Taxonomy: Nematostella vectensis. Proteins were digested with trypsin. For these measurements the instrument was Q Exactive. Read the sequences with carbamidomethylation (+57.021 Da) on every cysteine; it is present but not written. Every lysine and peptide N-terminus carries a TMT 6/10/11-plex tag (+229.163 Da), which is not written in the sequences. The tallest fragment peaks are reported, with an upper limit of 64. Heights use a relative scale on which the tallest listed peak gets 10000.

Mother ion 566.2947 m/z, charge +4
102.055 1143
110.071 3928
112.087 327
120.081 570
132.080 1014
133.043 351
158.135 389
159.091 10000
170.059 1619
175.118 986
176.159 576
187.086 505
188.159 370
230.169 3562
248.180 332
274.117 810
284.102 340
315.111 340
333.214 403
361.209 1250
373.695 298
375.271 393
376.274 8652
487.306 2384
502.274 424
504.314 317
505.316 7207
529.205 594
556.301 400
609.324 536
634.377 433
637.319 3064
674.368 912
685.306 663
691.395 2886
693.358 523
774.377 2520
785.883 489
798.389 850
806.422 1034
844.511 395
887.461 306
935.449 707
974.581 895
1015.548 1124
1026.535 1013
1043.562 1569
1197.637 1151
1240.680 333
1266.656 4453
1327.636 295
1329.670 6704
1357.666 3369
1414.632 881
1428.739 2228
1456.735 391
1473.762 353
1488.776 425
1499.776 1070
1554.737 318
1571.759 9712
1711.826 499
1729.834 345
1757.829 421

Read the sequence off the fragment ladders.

With m/z 566.2947 and charge 4+, the precursor has a neutral mass of 2261.150 Da.

y ladder, starting at 19.018 for water plus a proton, read from the C-terminus:
y1 376.274: +357.256 = K(+229.16)
y2 505.316: +129.042 = E
y3 691.395: +186.079 = W
y4 806.422: +115.027 = D
y(n) 1488.776: +682.354 = an open gap
Step from the final y ion to the whole peptide (MH+): 773.38 = an open gap

b series, reading in from the N-terminus, initial value a proton (1.007):
b1 361.209: +360.202 = M with the terminal +229.16
b3 637.319: +276.110 = perhaps E + F (order unknown)
b4 774.377: +137.058 = H
b5 887.461: +113.084 = L/I
b6 1043.562: +156.101 = R
b8 1197.637: +154.075 = perhaps G + P (order unknown)
b9 1357.666: +160.029 = C(+57.02)
b10 1456.735: +99.069 = V
b11 1571.759: +115.024 = D
b12 1757.829: +186.070 = W
MH+ - H2O - last b ion: 486.32 = perhaps E + K(+229.16) (order unknown)

Reading, N- to C-terminus: M[276.110 Da]HLR[154.075 Da]CVDWEK (unresolved stretches are given as masses). Read L as L or I.

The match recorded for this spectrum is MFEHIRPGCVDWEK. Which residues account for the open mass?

Gap 276.110 -> FE (276.111)
Gap 154.075 -> PG (154.074)
Calculated mass 2261.149 Da; observed 2261.150 Da.

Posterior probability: 99%
Peak identities:
mz,ion
159.091,imm. W
1571.759,b11
376.274,y1
505.316,y2
1329.670,a9
110.071,imm. H
230.169,whole tag
1357.666,b9
637.319,b3
691.395,y3
774.377,b4
487.306,y2-18
1428.739,a10
1043.562,b6
361.209,b1
1197.637,b8
102.055,imm. E
806.422,y4
1026.535,b6-17
674.368,y3-17
529.205,int. PGCVD
120.081,imm. F
609.324,a3
1488.776,y10
1757.829,b12
333.214,a1
1456.735,b10
133.043,imm. C(cam)
1729.834,a12
315.111,int. PGC
112.087,imm. R-17
1554.737,b11-17
887.461,b5